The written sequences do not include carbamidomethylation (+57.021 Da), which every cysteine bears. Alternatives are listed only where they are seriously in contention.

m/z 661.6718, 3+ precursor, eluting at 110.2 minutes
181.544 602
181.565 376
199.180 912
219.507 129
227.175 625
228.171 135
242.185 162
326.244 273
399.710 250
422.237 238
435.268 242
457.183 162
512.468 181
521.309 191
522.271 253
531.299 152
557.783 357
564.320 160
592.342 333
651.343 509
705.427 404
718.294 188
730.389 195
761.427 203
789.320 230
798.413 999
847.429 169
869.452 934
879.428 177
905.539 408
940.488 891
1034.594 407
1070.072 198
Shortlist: {"IIVADAM[Oxidation]QGQAAFSELFR": 0.99}
Mods: oxidation on M7 | Formula: C88H139N23O27S | Error: +0.2 ppm | Explained intensity: 48% | Bond coverage: 7 of 17 | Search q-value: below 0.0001 | Observed mass: 1981.994 Da | Stretches of unproven order: A4-Q10, S14-E15, L16-R18
Peaks accounted for: a2 (199.18), b2 (227.18), b3 (326.24), y6²⁺ (399.71), y3 (435.27), y5 (651.34), y6 (798.41), y7 (869.45), y8 (940.49)

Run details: Organism of origin: Mus musculus. Sample details: strain: immortalized bone-marrow-derived macrophages (iBMDM); material: cells; genotype: wild type; treatment: Pam3CSK4 priming then transfected Kdo2-lipid A (double stimulation); time: 6 h priming then 24 h transfection. The digest was prepared with trypsin. Fragmentation: HCD; instrument: LTQ Orbitrap Elite.